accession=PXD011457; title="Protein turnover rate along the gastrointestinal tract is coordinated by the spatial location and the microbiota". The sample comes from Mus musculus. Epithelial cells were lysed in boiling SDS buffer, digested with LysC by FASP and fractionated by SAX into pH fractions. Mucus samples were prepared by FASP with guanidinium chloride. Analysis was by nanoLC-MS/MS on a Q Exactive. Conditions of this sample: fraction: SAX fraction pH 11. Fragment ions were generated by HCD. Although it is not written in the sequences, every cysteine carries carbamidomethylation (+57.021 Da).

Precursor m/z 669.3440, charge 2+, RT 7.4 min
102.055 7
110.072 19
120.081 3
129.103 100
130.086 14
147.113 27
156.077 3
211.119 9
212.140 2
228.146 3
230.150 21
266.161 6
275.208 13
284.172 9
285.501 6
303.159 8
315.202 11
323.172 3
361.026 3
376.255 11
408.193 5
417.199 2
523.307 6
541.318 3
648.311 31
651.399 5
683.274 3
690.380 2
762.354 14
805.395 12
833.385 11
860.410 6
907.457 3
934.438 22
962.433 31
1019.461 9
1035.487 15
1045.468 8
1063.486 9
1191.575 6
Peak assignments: y1-H2O = 129.103 | b9 = 962.433 | b6 = 648.311 | y1 = 147.113 | a9 = 934.438 | internal-TK = 230.150 | a10 = 1035.487 | y1-NH3 = 130.086 | b7 = 762.354 | y2 = 275.208 | a8 = 805.395 | b8 = 833.385 | y3 = 376.255 | b2-NH3 = 211.119 | b10 = 1063.486 | b10-H2O = 1045.468 | E immonium = 102.055 | b11 = 1191.575 | b8-H2O^2+ = 408.193 | F immonium = 120.081 | b2 = 228.146 | b8^2+ = 417.199 | internal-TK-H2O = 212.140 | y6 = 690.380
Match: ARGTFDNAETKK
P(correct): 0.99
Mods: none
Formula: C56H92N18O20
Bond coverage: 7 of 11
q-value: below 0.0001
Source protein: Cytoplasmic dynein 1 heavy chain 1 (Dync1h1, Q9JHU4)
Protein positions: 1087-1098
Organism: Mus musculus
Precursor neutral mass: 1336.673 Da
Residues whose order the peaks leave open: A1-R2, G3-D6